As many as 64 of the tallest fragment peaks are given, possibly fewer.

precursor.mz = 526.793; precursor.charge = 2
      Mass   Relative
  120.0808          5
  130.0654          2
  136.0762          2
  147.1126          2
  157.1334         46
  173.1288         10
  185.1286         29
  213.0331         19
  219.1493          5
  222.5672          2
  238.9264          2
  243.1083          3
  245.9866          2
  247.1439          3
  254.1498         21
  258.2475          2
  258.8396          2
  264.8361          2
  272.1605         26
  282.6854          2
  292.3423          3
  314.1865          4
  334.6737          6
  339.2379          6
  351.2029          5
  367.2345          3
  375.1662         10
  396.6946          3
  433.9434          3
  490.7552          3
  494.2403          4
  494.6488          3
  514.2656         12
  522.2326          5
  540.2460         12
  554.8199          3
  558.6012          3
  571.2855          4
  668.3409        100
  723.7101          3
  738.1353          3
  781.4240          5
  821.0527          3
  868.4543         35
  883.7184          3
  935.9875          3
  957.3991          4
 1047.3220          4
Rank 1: ALSLPGYGFK
Confidence: confident, 99%
Also possible: none in contention
Calculated monoisotopic mass: 1051.5702 Da
Share of listed intensity explained: 71%
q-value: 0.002
Cleavage: one end was not made by the enzyme
Ions assigned: [(668.3409, "y6"), (157.1334, "a2"), (868.4543, "y8"), (185.1286, "b2"), (272.1605, "b3"), (254.1498, "b3-H2O"), (514.2656, "y4"), (375.1662, "internal PGYG"), (334.6737, "y6++"), (120.0808, "F immonium"), (351.2029, "y3"), (781.4240, "y7"), (522.2326, "internal PGYGF"), (571.2855, "y5"), (367.2345, "b4-H2O"), (147.1126, "y1"), (136.0762, "Y immonium")]

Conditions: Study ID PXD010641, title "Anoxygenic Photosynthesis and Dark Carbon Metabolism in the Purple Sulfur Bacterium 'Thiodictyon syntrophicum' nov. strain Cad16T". The sample is from Candidatus Thiodictyon syntrophicum str. Cad16. The sample: strain: Cad16T; genome: GCA_002813775.1; material: cells from in situ dialysis bag culture; medium: autotrophic Pfennig's medium II; setting: Lake Cadagno chemocline, in situ. Enzyme: trypsin. Run on Q Exactive, fragmented with HCD.